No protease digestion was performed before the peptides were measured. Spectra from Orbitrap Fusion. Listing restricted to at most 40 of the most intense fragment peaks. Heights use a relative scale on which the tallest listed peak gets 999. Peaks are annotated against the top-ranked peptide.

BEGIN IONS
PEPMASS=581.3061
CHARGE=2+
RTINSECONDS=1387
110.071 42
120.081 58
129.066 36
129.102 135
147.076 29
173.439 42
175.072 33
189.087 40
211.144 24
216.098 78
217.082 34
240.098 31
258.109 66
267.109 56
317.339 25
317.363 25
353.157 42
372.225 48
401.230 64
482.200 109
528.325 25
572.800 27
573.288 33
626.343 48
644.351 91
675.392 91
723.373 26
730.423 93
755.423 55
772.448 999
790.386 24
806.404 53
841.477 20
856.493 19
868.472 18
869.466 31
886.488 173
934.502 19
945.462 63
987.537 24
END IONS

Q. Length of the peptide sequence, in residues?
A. 10 residues.

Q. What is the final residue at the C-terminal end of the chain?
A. It is lysine (K).

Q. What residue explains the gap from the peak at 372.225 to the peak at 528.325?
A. Between the peaks lies a gap of 156.100, matching arginine (R), for which the residue mass is 156.101.

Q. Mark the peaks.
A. 120.081 imm. F, 129.102 y1-H2O, 147.076 a2, 175.072 b2, 189.087 internal ST, 216.098 internal TN, 258.109 b3-H2O, 372.225 y3, 401.230 internal PFR, 528.325 y4, 626.343 internal PFRPQ, 675.392 y5, 755.423 y6-NH3, 772.448 y6, 790.386 b7, 869.466 y7-NH3, 886.488 y7, 987.537 y8

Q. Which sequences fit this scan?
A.
1. SSTNPFRPQK: secure

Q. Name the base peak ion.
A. That's y6 at m/z 772.448, in other words the last 6 residues (PFRPQK), charge 1+.

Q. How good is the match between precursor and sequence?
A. m/z calculated: 581.3042. Resulting error: +3.3 ppm.